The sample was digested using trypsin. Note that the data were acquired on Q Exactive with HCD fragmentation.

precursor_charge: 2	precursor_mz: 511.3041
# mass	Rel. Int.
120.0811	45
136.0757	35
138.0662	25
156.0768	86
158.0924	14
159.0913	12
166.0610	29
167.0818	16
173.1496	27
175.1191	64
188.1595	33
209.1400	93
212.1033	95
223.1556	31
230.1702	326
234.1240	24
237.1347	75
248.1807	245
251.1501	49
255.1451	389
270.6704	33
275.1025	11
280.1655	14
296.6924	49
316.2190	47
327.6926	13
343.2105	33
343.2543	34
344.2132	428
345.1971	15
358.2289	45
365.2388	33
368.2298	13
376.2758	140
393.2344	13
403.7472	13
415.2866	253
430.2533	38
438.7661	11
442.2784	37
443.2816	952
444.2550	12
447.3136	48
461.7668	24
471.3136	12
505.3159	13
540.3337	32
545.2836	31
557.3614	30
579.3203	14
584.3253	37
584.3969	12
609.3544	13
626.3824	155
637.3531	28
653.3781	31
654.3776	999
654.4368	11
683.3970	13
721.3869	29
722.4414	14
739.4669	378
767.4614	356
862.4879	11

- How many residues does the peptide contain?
  Length: 7 residues.

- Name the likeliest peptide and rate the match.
  (+229.16)-NVPNLHV (fairly confident)

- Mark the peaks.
  212.1033 int(PN); 223.1556 int(LH-CO); 230.1702 cleaved tag; 237.1347 y2-H2O; 251.1501 int(LH); 255.1451 y2; 316.2190 a1; 344.2132 b1; 368.2298 y3; 415.2866 a2; 443.2816 b2; 444.2550 b6-NH3^2; 540.3337 b3; 579.3203 y5; 626.3824 a4; 637.3531 b4-NH3; 654.3776 b4; 739.4669 a5; 767.4614 b5

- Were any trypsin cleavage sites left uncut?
  It has none.

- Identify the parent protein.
  Putative ribosomal protein eS10-like (RPS10P5, Q9NQ39), residues 39 to 45 (not unique: other genes encoding it, 1).

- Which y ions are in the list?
  y2, y3 and y5.

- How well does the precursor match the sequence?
  The calculated m/z comes out at 511.3032, for an error of +1.7 ppm.